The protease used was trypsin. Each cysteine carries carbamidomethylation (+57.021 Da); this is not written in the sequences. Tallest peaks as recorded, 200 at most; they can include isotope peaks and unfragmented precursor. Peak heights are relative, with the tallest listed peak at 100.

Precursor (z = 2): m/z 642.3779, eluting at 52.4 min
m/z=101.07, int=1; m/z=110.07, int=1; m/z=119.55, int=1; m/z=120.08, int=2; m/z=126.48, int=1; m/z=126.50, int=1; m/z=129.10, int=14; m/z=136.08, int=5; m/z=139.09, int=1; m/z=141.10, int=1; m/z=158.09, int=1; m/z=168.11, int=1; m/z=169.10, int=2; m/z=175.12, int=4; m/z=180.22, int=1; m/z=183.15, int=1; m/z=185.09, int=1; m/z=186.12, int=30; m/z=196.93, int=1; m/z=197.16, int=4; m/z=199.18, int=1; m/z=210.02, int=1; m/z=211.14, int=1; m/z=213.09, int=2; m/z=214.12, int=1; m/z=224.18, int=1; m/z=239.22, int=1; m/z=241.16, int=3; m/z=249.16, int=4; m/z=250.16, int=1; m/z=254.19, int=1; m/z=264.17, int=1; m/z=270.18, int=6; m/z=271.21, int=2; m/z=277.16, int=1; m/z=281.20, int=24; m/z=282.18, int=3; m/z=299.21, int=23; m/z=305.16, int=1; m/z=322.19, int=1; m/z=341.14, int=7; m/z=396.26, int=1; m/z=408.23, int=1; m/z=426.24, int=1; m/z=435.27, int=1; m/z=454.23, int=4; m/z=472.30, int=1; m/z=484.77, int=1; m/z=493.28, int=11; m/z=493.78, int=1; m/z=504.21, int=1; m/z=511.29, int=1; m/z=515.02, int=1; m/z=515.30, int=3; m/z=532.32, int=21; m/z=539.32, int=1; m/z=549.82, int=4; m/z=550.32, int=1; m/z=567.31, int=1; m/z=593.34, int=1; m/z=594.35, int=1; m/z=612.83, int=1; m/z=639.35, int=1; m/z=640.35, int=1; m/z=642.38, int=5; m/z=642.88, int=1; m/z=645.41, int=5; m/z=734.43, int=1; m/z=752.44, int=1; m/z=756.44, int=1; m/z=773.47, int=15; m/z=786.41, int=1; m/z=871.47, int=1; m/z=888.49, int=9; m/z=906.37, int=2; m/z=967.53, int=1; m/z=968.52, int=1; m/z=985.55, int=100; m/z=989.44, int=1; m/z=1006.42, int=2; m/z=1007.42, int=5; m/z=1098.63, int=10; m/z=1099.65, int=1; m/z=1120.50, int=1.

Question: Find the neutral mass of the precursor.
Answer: It comes to 1282.741 Da, via (m/z − 1.00728) × 2.

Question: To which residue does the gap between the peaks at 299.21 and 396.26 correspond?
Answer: The interval measures 97.05 and matches proline (P), residue mass 97.05.

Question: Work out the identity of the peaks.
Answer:
ion	m/z
y1 +R	175.12
y2 +F	322.19
y3 +L	435.27
y4 +P	532.32
y5 +I	645.41
y6 +Q	773.47
y7 +D	888.49
y8 +P	985.55
y8++	493.28
y9 +L	1098.63
y9++	549.82
b2 +GK	186.12
b3 +L	299.21
b4 +P	396.26
b5 +D	511.29
b6 +Q	639.35
b7 +I	752.44
y1-NH3	158.09
y2-NH3	305.16
y4-NH3	515.30
y6-NH3	756.44
y7-NH3	871.47
y8-H2O	967.53
y8-NH3	968.52
y8-NH3++	484.77
b2-H2O	168.11
b2-NH3	169.10
b3-H2O	281.20
b3-NH3	282.18
a3	271.21
prec++	642.38
int. LP-CO	183.15
int. PD-CO	185.09
int. LP	211.14
int. PD	213.09
int. PDQ	341.14
int. LPDQ	454.23
imm. Q	101.07
imm. F	120.08
y8++ 13C	493.78
y9++ 13C	550.32
b6 13C	640.35
prec++ 13C	642.88

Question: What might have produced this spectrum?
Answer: GKLPDQIPLFR
P(correct): 0.99

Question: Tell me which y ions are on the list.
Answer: y1, y2, y3, y4, y5, y6, y7, y8 and y9.

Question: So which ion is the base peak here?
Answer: The peak at m/z 985.55 belongs to y8, i.e. the last 8 residues (PDQIPLFR), charge 1+.

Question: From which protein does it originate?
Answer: Coronin (SMACR_02227, A0A8S8ZN49), residues 68 to 78.

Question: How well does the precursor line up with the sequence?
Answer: Referenced to the computed m/z of 642.3772, the error is +1.2 ppm.